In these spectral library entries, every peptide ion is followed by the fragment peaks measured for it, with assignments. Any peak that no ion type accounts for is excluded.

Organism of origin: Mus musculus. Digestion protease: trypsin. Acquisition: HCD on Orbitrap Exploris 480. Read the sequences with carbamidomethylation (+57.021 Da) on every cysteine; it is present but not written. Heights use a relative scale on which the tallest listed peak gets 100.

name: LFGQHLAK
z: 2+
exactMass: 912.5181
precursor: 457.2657
m_z: [110.071, 120.081, 129.102, 130.086, 147.113, 157.133, 185.128, 200.139, 218.150, 233.164, 283.143, 323.144, 653.374, 800.444]
I: [70, 81, 100, 59, 96, 21, 23, 14, 15, 19, 60, 11, 23, 13]
ion: ["imm(H)", "imm(F)", "y1-H2O", "y1-NH3", "y1", "int(LA-CO)", "int(LA)", "y2-H2O", "y2", "a2", "b5-H2O++", "int(GQH)", "y6", "y7"]
Reliability: probable

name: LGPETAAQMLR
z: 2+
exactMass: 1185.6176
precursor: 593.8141
m_z: [143.118, 175.119, 499.758, 618.339, 689.376, 790.424, 901.451, 919.467, 1073.540]
I: [20, 51, 19, 46, 56, 100, 19, 49, 22]
ion: ["a2", "y1", "y9-H2O++", "y5", "y6", "y7", "y8-H2O", "y8", "y10"]
Reliability: secure